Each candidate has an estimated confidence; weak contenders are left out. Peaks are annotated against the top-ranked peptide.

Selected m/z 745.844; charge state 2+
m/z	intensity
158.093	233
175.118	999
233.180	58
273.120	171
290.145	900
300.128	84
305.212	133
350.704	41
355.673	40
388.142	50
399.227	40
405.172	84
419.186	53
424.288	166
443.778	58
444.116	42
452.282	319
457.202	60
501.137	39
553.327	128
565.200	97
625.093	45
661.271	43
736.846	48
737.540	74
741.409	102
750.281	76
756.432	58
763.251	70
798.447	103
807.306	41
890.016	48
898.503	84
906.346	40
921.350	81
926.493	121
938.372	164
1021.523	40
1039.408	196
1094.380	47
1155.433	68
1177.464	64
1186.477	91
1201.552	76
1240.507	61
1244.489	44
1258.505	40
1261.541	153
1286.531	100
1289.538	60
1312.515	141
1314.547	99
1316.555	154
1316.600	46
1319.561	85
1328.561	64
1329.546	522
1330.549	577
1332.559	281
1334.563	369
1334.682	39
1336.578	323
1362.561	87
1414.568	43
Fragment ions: y1 (175.118) | y2 (290.145) | b1 (452.282) | y1-NH3 (158.093) | y9 (1039.408) | y2-NH3 (273.120) | a1 (424.288) | y8 (938.372) | b9 (1316.555) | cleaved tag (305.212) | b2 (553.327) | b6 (926.493) | b4 (741.409) | y4 (565.200) | y3 (405.172) | y8-NH3 (921.350) | y6 (750.281) | b8 (1201.552) | y3-NH3 (388.142) | precursor-H2O²⁺ (736.846)
Putative IDs:
  (tmtpro)-FTSTGQC(cam)N(deam)DR, probability 99%
Formula: C54[13C]7H96N16[15N]2O23S; Calculated mass: 1489.6792 Da; Cleavages seen: 7 of 9; Protein: Fibrillin-1 (FBN1, P35555); Position in protein: 1841-1850

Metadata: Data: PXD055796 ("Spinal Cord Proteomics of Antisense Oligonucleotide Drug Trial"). organism=Homo sapiens. Sample conditions: run type: fraction series; material: spinal cord tissue; extract: high-pH reversed-phase peptide fraction; fraction: 57. Enzyme: trypsin. MS/MS on Orbitrap Astral, fragmentation by HCD.